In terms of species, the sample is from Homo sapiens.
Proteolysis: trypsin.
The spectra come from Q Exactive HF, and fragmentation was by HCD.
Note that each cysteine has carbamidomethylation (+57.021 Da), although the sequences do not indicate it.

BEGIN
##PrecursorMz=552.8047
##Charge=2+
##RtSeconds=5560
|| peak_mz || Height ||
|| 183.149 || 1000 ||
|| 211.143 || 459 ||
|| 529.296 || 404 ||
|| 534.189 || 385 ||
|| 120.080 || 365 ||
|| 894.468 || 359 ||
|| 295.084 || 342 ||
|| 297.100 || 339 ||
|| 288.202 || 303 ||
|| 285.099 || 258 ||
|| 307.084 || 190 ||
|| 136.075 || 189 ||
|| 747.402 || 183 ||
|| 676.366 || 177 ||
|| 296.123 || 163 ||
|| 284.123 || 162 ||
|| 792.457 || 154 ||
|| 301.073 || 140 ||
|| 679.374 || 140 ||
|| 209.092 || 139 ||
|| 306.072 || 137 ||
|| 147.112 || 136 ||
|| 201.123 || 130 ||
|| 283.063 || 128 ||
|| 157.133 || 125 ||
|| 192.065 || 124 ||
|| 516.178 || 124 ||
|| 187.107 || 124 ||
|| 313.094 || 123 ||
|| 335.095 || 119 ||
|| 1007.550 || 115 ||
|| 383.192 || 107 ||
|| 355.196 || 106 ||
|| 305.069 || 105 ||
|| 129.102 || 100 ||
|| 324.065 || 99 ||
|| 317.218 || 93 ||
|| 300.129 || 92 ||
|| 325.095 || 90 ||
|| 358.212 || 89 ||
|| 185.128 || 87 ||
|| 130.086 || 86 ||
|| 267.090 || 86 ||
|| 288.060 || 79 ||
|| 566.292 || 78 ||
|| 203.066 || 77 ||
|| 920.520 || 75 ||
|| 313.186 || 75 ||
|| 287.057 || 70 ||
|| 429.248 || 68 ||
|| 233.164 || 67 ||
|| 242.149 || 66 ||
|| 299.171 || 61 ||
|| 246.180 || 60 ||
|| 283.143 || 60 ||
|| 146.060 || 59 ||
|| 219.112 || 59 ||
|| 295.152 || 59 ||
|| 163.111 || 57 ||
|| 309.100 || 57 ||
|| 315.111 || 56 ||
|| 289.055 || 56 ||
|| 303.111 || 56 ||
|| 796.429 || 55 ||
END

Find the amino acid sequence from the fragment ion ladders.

The neutral mass calculated from the precursor m/z 552.8047 and charge 2+ is 1103.595 Da.

y series, reading in from the C-terminus, initial value water plus a proton (19.018):
y1 147.112: +128.094 = K
y2 246.180: +99.068 = V
y3 317.218: +71.038 = A
y5 529.296: +212.078 = possibly D + P
y6 676.366: +147.070 = F
y7 747.402: +71.036 = A
y8 894.468: +147.066 = F
y9 1007.550: +113.082 = L/I
Going from the last y ion to the whole peptide (MH+): 97.05 = P

b ladder from the N-terminus, baseline proton = 1.007:
b2 211.143: +210.136 = possibly L/I + P
b3 358.212: +147.069 = F
b4 429.248: +71.036 = A

That gives PLFAF(212.078 Da)AVK; these steps do not settle the rest. Read L as L or I.

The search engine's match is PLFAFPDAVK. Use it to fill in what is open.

PD accounts for the 212.078 gap (calc. 212.080).
The peptide's calculated mass is 1103.602 Da.

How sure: near certain, 99%
Identified fragments: 120.080 F immonium, 129.102 y1-H2O, 130.086 y1-NH3, 147.112 y1, 183.149 a2, 211.143 b2, 246.180 y2, 284.123 int PDA, 317.218 y3, 358.212 b3, 383.192 int PDAV, 429.248 b4, 529.296 y5, 676.366 y6, 747.402 y7, 894.468 y8, 1007.550 y9